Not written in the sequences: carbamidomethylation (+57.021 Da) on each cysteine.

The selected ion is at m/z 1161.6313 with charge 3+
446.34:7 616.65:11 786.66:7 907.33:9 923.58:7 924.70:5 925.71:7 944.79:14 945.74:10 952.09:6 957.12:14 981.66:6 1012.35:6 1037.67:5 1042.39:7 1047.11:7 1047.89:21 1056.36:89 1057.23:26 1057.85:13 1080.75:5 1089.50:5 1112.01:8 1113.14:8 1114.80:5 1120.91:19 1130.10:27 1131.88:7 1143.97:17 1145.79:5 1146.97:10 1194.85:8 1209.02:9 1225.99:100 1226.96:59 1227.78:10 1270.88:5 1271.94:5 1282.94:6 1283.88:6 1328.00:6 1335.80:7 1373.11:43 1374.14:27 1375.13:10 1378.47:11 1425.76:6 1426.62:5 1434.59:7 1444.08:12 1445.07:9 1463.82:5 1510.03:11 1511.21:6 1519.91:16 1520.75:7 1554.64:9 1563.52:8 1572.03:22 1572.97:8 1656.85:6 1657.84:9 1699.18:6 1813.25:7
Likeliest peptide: GLATPASTNNANGLGAVFGVVQAFPALNTLGLSIAR
Certainty: very likely, 90%
Alternatives: none close
Mods: none | Theoretical neutral mass: 3481.8682 Da | Precursor mass error: +1.1 ppm | Explained intensity: 58% | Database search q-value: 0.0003
Annotated peaks:
616.65 → y6
786.66 → y15++
907.33 → b20++
944.79 → y9
945.74 → y9 13C
981.66 → b11-NH3
1056.36 → b23++
1057.85 → y10
1120.91 → b24-H2O++
1209.02 → y12-NH3
1225.99 → y12
1226.96 → y12 13C
1282.94 → b14
1283.88 → b14 13C
1373.11 → y13
1374.14 → y13 13C
1444.08 → y14
1445.07 → y14 13C
1510.03 → b17
1511.21 → b17 13C
1572.03 → y15
1572.97 → y15 13C
1813.25 → b20

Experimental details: The sample comes from Selaginella moellendorffii. Recorded for this sample: run type: fraction series; material: green tissue; extract: native protein extract, size exclusion chromatography; fraction: SEC fraction 30. The peptides result from digestion with trypsin. Data were collected on Orbitrap Fusion Lumos. The fragment scans are low resolution (about ±0.5 m/z).